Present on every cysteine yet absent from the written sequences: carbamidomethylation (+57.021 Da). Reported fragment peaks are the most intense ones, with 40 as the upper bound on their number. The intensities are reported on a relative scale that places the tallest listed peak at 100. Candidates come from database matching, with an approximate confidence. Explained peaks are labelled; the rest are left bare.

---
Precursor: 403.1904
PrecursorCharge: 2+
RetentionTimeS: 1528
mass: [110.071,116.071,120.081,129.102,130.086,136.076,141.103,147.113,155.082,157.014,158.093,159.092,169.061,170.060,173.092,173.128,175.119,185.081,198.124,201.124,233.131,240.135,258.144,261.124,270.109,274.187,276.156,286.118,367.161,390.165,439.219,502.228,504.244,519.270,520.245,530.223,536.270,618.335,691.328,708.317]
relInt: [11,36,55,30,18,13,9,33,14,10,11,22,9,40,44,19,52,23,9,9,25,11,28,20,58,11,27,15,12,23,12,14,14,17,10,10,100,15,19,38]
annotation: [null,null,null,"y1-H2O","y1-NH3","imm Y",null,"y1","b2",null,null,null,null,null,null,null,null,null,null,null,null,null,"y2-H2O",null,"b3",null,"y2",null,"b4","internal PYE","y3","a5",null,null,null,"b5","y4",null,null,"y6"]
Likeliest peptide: PGDPYEK (99%)
Modifications: none
Elemental formula: C36H52N8O13
Observed mass: 804.366 Da
Peptide ends: one end was not made by the enzyme
Residues whose order the peaks leave open: none

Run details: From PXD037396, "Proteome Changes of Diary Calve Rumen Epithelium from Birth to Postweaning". organism=Bos taurus. Conditions of this sample: strain: Holstein; material: rumen epithelium. Digestion: trypsin. Fragmentation by HCD; spectra measured on Q Exactive HF.